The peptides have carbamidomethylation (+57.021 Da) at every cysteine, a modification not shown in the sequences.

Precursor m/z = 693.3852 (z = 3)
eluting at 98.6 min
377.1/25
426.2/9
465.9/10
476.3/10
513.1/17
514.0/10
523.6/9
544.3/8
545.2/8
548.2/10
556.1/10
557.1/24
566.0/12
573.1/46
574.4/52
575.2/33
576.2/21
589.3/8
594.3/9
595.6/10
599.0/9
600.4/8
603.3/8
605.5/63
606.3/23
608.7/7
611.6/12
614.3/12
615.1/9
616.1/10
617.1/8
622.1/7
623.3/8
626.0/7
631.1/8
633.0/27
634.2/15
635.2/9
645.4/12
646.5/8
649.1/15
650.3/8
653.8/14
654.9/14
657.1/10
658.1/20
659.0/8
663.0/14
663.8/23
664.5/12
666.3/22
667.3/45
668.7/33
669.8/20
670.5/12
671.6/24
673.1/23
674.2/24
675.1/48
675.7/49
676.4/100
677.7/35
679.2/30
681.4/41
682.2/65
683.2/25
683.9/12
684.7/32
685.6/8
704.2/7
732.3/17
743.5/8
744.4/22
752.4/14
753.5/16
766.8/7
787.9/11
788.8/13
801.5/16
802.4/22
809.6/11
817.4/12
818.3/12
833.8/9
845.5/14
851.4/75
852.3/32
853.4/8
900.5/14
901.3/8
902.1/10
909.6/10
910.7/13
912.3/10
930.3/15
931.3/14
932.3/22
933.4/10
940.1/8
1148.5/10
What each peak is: 851.4 = y7; 605.5 = b11-18^2+; 574.4 = b5; 852.3 = y7 isotope; 377.1 = y3; 752.4 = b13^2+; 817.4 = b7; 614.3 = b11^2+; 809.6 = y14^2+; 902.1 = b16^2+; 1148.5 = y10; 476.3 = y4; 909.6 = y16^2+; 743.5 = b13-18^2+; 631.1 = y11^2+; 704.2 = y6
Suggested sequence: LFSLINELPTVFEVVTEK
Conf.: secure
Modified residues: none
Formula: C98H156N20O29
Theoretical neutral mass: 2077.1347 Da
Precursor error: -0.5 ppm
Intensity explained: 19%
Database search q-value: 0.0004
Observed mass: 2077.134 Da
Order not shown by the fragments: L1-F2, S3-L4, N6-E7, P9-V11, E17-K18

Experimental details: The digestion used trypsin. Precursor fragmentation: CID. Low-resolution MS/MS; allow 0.5 m/z on fragment masses.